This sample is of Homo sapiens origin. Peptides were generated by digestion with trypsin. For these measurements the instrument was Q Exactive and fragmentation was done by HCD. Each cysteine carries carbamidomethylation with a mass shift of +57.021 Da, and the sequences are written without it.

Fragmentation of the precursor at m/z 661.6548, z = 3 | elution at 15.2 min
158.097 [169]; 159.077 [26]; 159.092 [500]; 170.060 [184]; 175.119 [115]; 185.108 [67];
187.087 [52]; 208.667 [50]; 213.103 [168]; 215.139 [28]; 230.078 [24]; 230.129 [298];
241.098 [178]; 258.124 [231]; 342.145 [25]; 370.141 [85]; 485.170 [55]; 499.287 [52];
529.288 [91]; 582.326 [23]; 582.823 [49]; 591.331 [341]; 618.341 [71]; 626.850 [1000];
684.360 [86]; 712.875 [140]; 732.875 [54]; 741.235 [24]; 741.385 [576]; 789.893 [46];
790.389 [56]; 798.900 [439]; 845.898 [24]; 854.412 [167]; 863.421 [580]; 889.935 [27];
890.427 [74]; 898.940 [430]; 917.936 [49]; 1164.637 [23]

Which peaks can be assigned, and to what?
175.119 (y1 +R) | 529.288 (y4 +PWA) | 499.287 (y8++) | 591.331 (y10++ +PS) | 626.850 (y11++ +A) | 684.360 (y12++ +D) | 712.875 (y13++ +G) | 741.385 (y14++ +G) | 798.900 (y15++ +D) | 863.421 (y16++ +E) | 898.940 (y17++ +A) | 258.124 (b2 +WA) | 1164.637 (y10-NH3) | 582.326 (y10-H2O++) | 582.823 (y10-NH3++) | 618.341 (y11-NH3++) | 732.875 (y14-NH3++) | 789.893 (y15-H2O++) | 790.389 (y15-NH3++) | 854.412 (y16-H2O++) | 889.935 (y17-H2O++) | 890.427 (y17-NH3++) | 230.129 (a2) | 230.078 (internal-DGG) | 159.092 (imm W)

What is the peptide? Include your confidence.
WAEDGGDAPSPSKRPWAR
Reliability: 99%
Also possible: none

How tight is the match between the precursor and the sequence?
+1.6 ppm, based on a calculated m/z of 661.6538.